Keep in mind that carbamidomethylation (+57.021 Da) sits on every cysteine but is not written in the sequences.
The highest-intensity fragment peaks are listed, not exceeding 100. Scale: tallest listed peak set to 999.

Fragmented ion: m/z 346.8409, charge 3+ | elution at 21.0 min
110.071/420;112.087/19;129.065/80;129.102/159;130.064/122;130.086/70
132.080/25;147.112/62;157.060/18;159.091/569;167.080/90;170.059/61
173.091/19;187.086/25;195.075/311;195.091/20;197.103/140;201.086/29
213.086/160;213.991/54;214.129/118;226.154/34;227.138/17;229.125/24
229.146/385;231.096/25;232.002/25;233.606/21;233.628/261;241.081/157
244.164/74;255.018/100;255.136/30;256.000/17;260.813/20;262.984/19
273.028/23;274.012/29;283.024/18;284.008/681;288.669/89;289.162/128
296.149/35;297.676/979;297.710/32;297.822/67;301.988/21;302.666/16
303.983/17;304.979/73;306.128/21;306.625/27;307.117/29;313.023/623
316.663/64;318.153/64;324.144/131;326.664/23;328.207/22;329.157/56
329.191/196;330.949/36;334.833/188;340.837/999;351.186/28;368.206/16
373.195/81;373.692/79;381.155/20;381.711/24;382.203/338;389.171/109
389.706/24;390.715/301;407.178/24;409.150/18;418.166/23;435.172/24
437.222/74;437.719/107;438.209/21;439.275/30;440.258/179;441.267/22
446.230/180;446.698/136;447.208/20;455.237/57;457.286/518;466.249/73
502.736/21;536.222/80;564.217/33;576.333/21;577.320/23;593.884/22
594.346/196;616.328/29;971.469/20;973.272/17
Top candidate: EEWHGRPK
Probability correct: 99%
Mods: none | Theoretical neutral mass: 1037.5043 Da | Error: -3.3 ppm | Intensity explained: 56% | Cleavages seen: 6 of 7 | Taxon: Homo sapiens | Precursor neutral mass: 1037.501 Da
Marked peaks:
y1 147.112
y2 244.164
y4 457.286
y4^2 229.146
y5 594.346
y5^2 297.676
y6^2 390.715
y6^3 260.813
y7^2 455.237
y1-H2O 129.102
y1-NH3 130.086
y2-H2O 226.154
y2-NH3 227.138
y4-H2O 439.275
y4-NH3 440.258
y5-NH3 577.320
y5-NH3^2 289.162
y6-NH3^2 382.203
y7-H2O^2 446.230
b2-H2O 241.081
b4-H2O 564.217
b6-H2O^2 389.171
a2 231.096
precursor-H2O^3 340.837
internal GR 214.129
internal WH-CO 296.149
internal WH 324.144
internal HGR 351.186
imm H 110.071
imm R-NH3 112.087
imm W 159.091

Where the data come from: Source organism: Homo sapiens. MS2 fragmentation method: HCD.